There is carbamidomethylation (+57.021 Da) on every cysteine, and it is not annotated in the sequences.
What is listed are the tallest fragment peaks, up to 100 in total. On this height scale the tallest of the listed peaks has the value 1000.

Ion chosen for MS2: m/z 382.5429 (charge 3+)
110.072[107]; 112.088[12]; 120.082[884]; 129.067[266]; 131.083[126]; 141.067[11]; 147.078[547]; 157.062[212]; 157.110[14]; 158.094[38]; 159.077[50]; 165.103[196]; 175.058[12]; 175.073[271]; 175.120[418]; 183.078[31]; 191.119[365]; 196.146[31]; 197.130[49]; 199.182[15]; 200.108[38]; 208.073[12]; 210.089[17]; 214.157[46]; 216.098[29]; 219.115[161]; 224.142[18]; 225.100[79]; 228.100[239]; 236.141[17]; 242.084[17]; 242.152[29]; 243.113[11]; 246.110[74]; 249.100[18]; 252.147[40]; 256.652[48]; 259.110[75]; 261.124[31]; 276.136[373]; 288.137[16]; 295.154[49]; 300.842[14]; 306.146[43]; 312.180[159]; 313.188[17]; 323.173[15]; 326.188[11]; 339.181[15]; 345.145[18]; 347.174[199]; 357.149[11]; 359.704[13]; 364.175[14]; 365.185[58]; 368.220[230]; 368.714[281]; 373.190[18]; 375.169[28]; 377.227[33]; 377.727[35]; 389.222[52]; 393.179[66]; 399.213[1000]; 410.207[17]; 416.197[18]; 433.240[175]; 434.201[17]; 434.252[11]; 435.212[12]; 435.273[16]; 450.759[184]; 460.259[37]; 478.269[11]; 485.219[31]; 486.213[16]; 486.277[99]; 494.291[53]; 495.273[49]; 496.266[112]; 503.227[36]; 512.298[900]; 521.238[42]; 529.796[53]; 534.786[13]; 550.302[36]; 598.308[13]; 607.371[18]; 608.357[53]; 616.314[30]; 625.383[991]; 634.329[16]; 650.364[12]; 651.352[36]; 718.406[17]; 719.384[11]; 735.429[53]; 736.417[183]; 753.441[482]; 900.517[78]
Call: SSAFQLLSHR, confident, 99%
Theoretical neutral mass: 1144.5989 Da | Bond coverage: 9 of 9 | Protein match: Protein VAC14 homolog (VAC14, Q08AM6) | Neutral mass: 1144.607 Da | Residues the ladder does not order: none
What each peak is: 175.120 is y1, 312.180 is y2, 399.213 is y3, 200.108 is y3^2, 512.298 is y4, 256.652 is y4^2, 625.383 is y5, 753.441 is y6, 377.227 is y6^2, 900.517 is y7, 450.759 is y7^2, 300.842 is y7^3, 486.277 is y8^2, 529.796 is y9^2, 175.073 is b2, 246.110 is b3, 393.179 is b4, 521.238 is b5, 634.329 is b6, 157.110 is y1-H2O, 158.094 is y1-NH3, 295.154 is y2-NH3, 494.291 is y4-H2O, 495.273 is y4-NH3, 607.371 is y5-H2O, 608.357 is y5-NH3, 735.429 is y6-H2O, 736.417 is y6-NH3, 368.220 is y6-H2O^2, 368.714 is y6-NH3^2, 157.062 is b2-H2O, 228.100 is b3-H2O, 375.169 is b4-H2O, 503.227 is b5-H2O, 616.314 is b6-H2O, 147.078 is a2, 365.185 is a4, 131.083 is int SA-CO, 141.067 is int SA-H2O, 159.077 is int SA, 191.119 is int AF-CO, 214.157 is int QL-CO, 219.115 is int AF, 225.100 is int SH, 242.152 is int QL, 276.136 is int FQ, 288.137 is int SAF-H2O, 306.146 is int SAF, 347.174 is int AFQ, 389.222 is int FQL, 460.259 is int AFQL, 110.072 is imm H, 112.088 is imm R-NH3, 120.082 is imm F

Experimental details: Biological source: Homo sapiens. Fragmentation mode: HCD.